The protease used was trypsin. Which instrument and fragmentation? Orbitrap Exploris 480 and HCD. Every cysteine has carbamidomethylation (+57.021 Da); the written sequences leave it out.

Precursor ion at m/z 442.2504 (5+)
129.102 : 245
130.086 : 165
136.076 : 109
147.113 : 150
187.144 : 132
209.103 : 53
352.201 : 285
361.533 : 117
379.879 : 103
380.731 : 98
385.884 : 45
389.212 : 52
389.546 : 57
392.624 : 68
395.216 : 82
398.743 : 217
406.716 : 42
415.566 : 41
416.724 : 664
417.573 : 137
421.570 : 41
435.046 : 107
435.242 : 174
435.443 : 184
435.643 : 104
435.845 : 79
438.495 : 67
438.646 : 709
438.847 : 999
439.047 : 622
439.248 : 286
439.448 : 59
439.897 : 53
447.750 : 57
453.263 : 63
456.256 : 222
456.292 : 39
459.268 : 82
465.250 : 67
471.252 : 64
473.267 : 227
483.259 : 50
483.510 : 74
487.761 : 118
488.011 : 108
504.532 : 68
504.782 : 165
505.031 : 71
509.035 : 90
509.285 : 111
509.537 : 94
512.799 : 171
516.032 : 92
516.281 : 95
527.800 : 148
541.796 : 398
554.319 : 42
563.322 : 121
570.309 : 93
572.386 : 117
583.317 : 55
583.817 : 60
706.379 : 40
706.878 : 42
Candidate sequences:
- YRQLRDLHTLDSHVRGIK, probable, 90%
Precursor mass error: +3.3 ppm
Share of listed intensity explained: 64%
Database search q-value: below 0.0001
Residues whose order the peaks leave open: Y1-D6, S12-H13, V14-I17
Fragment annotation: 129.102 -> y1-H2O | 130.086 -> y1-NH3 | 136.076 -> immonium Y | 147.113 -> y1 | 361.533 -> b8+++ | 395.216 -> b9+++ | 398.743 -> y7++ | 416.724 -> b6++ | 421.570 -> y11+++ | 438.646 -> precursor-H2O^5 | 438.847 -> precursor-NH3^5 | 439.047 -> precursor-NH3^5 isotope | 439.248 -> precursor-NH3^5 2nd isotope | 439.448 -> precursor-NH3^5 3rd isotope | 456.256 -> y8++ | 456.292 -> y4-NH3 | 459.268 -> y12+++ | 471.252 -> b11+++ | 473.267 -> b7++ | 512.799 -> y9++ | 541.796 -> b8++ | 554.319 -> y10-H2O++ | 563.322 -> y10++ | 572.386 -> y5 | 583.317 -> b9-H2O++ | 583.817 -> b9-H2O++ isotope | 706.379 -> b11++ | 706.878 -> b11++ isotope